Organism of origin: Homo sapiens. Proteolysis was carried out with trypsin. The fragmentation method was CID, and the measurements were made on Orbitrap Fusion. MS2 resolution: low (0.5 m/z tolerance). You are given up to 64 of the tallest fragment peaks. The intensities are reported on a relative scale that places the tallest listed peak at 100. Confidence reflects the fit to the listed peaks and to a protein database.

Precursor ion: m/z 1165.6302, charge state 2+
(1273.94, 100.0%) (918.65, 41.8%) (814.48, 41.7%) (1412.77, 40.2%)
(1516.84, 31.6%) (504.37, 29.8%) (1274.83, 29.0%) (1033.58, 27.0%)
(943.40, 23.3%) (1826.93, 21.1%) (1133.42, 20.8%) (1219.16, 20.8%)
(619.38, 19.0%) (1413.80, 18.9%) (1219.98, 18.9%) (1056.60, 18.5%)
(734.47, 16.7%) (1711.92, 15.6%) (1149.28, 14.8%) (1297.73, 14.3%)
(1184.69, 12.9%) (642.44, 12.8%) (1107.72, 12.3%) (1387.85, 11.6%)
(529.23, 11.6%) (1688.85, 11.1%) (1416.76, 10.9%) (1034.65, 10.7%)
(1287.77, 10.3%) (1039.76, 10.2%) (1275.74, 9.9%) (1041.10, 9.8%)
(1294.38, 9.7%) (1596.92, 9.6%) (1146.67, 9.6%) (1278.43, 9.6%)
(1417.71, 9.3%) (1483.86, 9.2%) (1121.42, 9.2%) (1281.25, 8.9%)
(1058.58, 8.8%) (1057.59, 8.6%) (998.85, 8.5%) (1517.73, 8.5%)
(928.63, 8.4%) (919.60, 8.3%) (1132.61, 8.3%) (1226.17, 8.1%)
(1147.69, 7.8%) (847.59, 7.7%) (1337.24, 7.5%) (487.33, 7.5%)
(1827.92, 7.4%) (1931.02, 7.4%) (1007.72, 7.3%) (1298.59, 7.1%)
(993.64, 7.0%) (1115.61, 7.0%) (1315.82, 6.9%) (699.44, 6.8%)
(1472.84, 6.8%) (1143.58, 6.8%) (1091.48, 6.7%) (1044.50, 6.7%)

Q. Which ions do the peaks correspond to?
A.
mz,ion
504.37,y2 +QK[+229.1629]
619.38,y3 +D
734.47,y4 +D
847.59,y5 +I
918.65,y6 +A
1033.58,y7 +D
1146.67,y8 +I
1387.85,y10 +LQ
1516.84,y11 +E
1688.85,y13 +GD
1931.02,y15 +EL
529.23,b3 +[+229.1629]-AVE
642.44,b4 +L
699.44,b5 +G
814.48,b6 +D
943.40,b7 +E
1056.60,b8 +L
1184.69,b9 +Q
1297.73,b10 +I
1412.77,b11 +D
1483.86,b12 +A
1596.92,b13 +I
1711.92,b14 +D
1826.93,b15 +D
487.33,y2-NH3
919.60,y6 isotope
1034.65,y7 isotope
1057.59,b8 isotope
1147.69,y8 isotope
1298.59,b10 isotope
1413.80,b11 isotope
1517.73,y11 isotope
1827.92,b15 isotope

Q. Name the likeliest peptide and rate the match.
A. [+229.1629]-AVELGDELQIDAIDDQK[+229.1629] (99%)